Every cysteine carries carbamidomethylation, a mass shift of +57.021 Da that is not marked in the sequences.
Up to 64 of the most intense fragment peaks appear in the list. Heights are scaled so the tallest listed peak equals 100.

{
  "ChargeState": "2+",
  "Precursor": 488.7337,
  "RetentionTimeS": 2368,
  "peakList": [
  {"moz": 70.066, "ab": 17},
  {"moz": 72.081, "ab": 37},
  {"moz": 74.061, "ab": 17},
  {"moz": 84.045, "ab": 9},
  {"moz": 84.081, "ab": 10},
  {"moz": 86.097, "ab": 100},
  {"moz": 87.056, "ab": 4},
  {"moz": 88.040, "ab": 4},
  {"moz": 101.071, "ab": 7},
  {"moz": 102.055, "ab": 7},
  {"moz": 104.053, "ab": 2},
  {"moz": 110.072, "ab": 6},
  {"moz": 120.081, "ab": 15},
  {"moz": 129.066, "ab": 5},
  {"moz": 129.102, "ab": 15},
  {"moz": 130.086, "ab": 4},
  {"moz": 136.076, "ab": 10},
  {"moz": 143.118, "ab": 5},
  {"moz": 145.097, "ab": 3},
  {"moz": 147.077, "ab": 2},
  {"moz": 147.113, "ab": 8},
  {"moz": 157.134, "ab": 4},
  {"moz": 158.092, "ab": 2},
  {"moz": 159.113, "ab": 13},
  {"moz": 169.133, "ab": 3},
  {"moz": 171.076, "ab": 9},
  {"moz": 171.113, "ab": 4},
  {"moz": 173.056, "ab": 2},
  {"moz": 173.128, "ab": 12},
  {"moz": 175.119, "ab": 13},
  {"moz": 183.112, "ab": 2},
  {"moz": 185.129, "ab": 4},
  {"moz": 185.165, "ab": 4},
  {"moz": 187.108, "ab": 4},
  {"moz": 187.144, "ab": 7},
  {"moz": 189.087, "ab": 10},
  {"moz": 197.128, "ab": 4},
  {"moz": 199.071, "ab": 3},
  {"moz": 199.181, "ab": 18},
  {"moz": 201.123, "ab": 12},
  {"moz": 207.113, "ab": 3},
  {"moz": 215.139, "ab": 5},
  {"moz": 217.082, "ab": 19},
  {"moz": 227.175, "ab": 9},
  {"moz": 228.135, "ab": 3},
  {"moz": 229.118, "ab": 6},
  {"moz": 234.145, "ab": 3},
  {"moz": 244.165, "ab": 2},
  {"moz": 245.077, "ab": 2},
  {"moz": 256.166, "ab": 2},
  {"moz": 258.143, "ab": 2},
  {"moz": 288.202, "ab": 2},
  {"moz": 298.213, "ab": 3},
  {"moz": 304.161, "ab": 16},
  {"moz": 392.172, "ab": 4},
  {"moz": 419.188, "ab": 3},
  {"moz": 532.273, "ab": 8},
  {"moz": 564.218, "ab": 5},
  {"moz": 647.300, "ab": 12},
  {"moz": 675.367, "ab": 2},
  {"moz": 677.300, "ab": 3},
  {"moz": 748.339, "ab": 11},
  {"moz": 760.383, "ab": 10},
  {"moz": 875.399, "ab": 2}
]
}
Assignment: TDLDLDER
Assignment confidence: 99%
Not ruled out: none in contention
Mods: none | Molecular formula: C39H65N11O18 | Explained intensity: 42% | Cleavages seen: 6 of 7 | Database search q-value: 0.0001 | Source protein: Uncharacterized protein (GL50803_0012218, D3KHQ9) | Measured neutral mass: 975.453 Da | Residues whose order the peaks leave open: T1-D2
Assigned peaks:
74.06: a1
84.05: E-H2O immonium
86.10: L/I immonium
88.04: D immonium
102.06: E immonium
158.09: y1-NH3
175.12: y1
189.09: a2
199.07: b2-H2O
217.08: b2
304.16: y2
419.19: y3
532.27: y4
647.30: y5
760.38: y6

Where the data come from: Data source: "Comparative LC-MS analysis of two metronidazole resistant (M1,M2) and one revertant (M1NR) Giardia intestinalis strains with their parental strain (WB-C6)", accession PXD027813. The sample was sourced from Giardia lamblia ATCC 50803. Sample conditions: material: trophozoite cells; medium: TYI-S-33; strain: WB-C6; genotype: parental, metronidazole sensitive. The enzyme used for digestion was trypsin. The fragmentation method was HCD, and the measurements were made on Q Exactive Plus.